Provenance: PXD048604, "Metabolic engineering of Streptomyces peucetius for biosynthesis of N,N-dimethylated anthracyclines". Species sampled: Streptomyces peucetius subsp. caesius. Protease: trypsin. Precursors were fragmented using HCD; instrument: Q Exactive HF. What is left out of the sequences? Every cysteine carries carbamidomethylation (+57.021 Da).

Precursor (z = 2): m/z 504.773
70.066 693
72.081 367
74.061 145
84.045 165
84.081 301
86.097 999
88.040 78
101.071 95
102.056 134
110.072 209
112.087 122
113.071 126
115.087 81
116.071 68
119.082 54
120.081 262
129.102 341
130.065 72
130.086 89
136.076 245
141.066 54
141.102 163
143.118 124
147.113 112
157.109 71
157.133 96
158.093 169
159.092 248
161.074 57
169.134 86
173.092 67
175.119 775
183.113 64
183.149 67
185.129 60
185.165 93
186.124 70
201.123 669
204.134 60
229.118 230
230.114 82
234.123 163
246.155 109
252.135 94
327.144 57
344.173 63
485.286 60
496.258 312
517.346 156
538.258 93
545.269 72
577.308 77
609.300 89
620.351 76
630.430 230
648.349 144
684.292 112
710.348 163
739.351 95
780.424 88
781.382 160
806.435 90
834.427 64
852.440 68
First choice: RLSGYAWR (98%)
Molecular formula: C46H69N15O11
Calculated mass: 1007.5301 Da
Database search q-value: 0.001
Taxon: Streptomyces peucetius
Neutral mass: 1007.531 Da
Identified fragments:
- 86.097: immonium L/I
- 175.119: y1
- 496.258: precursor-NH3^2+
- 159.092: immonium W
- 136.076: immonium Y
- 158.093: y1-NH3
- 648.349: b6
- 112.087: immonium R-NH3
- 739.351: y6
- 806.435: a7
- 577.308: b5
- 620.351: a6
- 157.109: y1-H2O
- 852.440: y7
- 834.427: b7
- 344.173: y2-NH3